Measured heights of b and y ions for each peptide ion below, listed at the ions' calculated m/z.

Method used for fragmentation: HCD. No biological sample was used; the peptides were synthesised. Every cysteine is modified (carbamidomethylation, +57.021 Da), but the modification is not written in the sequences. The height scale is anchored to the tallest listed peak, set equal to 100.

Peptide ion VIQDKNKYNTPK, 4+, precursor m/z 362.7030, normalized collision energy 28
147.113 ... 22.0 "y1" | 213.160 ... 6.0 "b2" | 244.166 ... 90.0 "y2" | 311.663 ... 2.0 "y5(2+)" | 331.522 ... 4.0 "y8(3+)" | 345.213 ... 18.0 "y3" |
375.711 ... 6.0 "y6(2+)" | 412.551 ... 10.0 "y10(3+)" | 432.732 ... 12.0 "y7(2+)" | 450.245 ... 76.0 "y11(3+)" | 459.256 ... 28.0 "y4" | 496.780 ... 32.0 "y8(2+)" |
554.293 ... 100.0 "y9(2+)" | 618.323 ... 86.0 "y10(2+)" | 622.320 ... 52.0 "y5" | 750.414 ... 16.0 "y6" | 864.457 ... 32.0 "y7"

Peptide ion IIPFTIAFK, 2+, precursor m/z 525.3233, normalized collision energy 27
227.175 ... 14.0 "b2" | 365.218 ... 1.0 "y3" | 412.239 ... 100.0 "y7(2+)" | 468.781 ... 1.0 "y8(2+)" | 579.350 ... 6.0 "y5" | 726.419 ... 4.0 "y6" |
823.471 ... 55.0 "y7"

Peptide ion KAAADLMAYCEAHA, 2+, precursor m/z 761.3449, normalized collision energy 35
200.139 ... 12.6 "b2" | 227.114 ... 100.0 "y2" | 271.176 ... 12.6 "b3" | 298.151 ... 29.9 "y3" | 342.214 ... 19.5 "b4" | 427.194 ... 10.3 "y4" |
457.241 ... 14.9 "b5" | 570.325 ... 10.3 "b6" | 587.224 ... 19.5 "y5" | 701.365 ... 8.0 "b7" | 750.288 ... 16.1 "y6" | 772.402 ... 11.5 "b8" |
821.325 ... 18.4 "y7" | 935.466 ... 8.0 "b9" | 952.365 ... 12.6 "y8" | 1065.449 ... 6.9 "y9" | 1180.476 ... 5.7 "y10" | 1224.539 ... 2.3 "b11" |
1251.513 ... 5.7 "y11" | 1322.550 ... 5.7 "y12" | 1393.588 ... 3.4 "y13"